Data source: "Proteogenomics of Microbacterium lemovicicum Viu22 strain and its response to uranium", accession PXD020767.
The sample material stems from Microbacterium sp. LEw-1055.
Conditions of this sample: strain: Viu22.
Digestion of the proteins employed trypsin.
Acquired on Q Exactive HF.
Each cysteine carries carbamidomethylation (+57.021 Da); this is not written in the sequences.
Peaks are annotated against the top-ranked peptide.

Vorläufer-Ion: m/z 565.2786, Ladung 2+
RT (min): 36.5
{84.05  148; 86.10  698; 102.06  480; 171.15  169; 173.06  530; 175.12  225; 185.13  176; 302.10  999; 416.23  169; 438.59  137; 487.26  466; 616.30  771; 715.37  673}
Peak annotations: y1 +R 175.12, y4 +GPS 416.23, y5 +A 487.26, y6 +E 616.30, y7 +V 715.37, b2 +DG 173.06, b3 +E 302.10, imm E-H2O 84.05, imm L/I 86.10, imm E 102.06
Interpretation: DGEIVEAGPSR
How sure: 0.99
Molecular formula: C46H76N14O19
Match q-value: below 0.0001
Order not fixed by the main ion series: D1-G2, G8-S10